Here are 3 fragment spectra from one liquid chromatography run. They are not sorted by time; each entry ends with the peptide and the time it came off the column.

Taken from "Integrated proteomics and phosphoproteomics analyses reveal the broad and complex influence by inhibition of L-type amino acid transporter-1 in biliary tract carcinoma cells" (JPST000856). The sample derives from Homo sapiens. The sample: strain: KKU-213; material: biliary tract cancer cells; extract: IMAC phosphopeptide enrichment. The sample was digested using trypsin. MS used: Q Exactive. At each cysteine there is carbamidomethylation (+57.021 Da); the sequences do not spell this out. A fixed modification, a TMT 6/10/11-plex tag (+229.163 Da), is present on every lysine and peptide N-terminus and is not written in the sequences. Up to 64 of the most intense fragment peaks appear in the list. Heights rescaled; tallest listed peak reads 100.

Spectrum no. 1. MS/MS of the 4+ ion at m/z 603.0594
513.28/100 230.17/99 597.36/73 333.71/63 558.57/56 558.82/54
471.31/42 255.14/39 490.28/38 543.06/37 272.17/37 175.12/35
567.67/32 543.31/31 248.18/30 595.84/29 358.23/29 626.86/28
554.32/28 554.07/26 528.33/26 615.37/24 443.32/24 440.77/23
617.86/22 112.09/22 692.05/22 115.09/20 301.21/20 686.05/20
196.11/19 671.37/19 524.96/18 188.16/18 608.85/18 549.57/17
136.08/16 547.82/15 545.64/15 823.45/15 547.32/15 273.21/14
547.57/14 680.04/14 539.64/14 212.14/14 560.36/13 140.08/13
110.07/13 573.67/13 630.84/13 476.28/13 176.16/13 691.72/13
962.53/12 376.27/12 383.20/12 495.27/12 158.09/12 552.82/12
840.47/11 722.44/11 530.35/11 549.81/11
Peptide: AGLGS(ph)PERPPKTS(ph)PGSPR, probability 0.85; AGLGS(ph)PERPPKT(ph)SPGSPR, probability 0.10
Same sequence; the site is what is uncertain.
Assignments under the best match: {"513.28": "y5", "230.17": "cleaved tag", "597.36": "b5-H3PO4", "471.31": "b3", "255.14": "y2-NH3", "490.28": "b8-H3PO4^2+", "272.17": "y2", "175.12": "y1", "358.23": "b2", "528.33": "b4", "443.32": "a3", "617.86": "y10-H3PO4^2+", "112.09": "immonium R-NH3", "301.21": "b1", "823.45": "b7-H3PO4", "273.21": "a1", "383.20": "internal PER", "495.27": "y5-H2O", "158.09": "y1-NH3"}
RT (min): 47.8

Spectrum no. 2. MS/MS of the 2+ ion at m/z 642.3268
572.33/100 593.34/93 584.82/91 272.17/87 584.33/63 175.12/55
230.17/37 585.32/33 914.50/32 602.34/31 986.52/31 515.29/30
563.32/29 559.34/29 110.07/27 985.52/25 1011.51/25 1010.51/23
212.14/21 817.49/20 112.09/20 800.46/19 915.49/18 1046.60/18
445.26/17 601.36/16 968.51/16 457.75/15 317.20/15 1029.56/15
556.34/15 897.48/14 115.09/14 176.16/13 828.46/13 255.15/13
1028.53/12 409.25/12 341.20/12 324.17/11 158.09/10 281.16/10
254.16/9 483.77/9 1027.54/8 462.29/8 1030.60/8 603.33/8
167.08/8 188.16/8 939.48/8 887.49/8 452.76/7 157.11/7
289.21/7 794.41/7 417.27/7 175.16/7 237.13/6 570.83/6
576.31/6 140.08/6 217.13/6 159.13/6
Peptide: SQRPFS(ph)PR, probability 0.99
Assignments: {"593.34": "parent-H3PO4^2+", "272.17": "y2", "584.33": "b3-NH3", "175.12": "y1", "230.17": "cleaved tag", "585.32": "y5-H3PO4", "914.50": "b6-H3PO4", "112.09": "immonium R-NH3", "445.26": "b2", "601.36": "b3", "457.75": "b6-H3PO4^2+", "317.20": "b1", "828.46": "b5-NH3", "255.15": "y2-NH3", "341.20": "y3-H3PO4", "158.09": "y1-NH3", "254.16": "y2-H2O", "157.11": "y1-H2O", "289.21": "a1", "417.27": "a2"}
RT (min): 38.2

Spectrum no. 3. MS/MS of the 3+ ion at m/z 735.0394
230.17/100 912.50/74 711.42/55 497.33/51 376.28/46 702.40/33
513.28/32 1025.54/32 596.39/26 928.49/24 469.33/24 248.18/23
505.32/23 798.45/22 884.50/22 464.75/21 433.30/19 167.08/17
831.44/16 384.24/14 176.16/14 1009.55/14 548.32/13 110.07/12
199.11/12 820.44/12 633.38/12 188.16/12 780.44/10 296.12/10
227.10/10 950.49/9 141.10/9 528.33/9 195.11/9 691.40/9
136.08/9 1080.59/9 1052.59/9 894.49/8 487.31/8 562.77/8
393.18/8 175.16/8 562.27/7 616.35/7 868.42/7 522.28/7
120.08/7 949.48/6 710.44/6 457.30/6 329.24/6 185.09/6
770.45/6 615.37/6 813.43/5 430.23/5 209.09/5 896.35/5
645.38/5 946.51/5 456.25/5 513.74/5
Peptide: PGLVDSNPAPPES(ph)QEK, probability 0.99
Assignments: {"230.17": "cleaved tag", "912.50": "b7", "711.42": "b5", "497.33": "b3", "376.28": "y1", "702.40": "y4-H3PO4", "513.28": "y7-H3PO4^2+", "1025.54": "y7-H3PO4", "596.39": "b4", "928.49": "y6-H3PO4", "469.33": "a3", "505.32": "y2", "798.45": "b6", "884.50": "a7", "464.75": "y6-H3PO4^2+", "831.44": "y5-H3PO4", "384.24": "b2", "1009.55": "b8", "199.11": "internal PE-CO", "633.38": "y3", "780.44": "b6-H2O", "227.10": "internal PE", "195.11": "internal PP", "1080.59": "b9", "1052.59": "a9", "894.49": "b7-H2O", "487.31": "y2-H2O", "562.77": "y7^2+ 13C", "562.27": "y7^2+", "616.35": "y3-NH3", "615.37": "y3-H2O", "209.09": "internal PE-H2O", "513.74": "y6^2+"}
RT (min): 58.9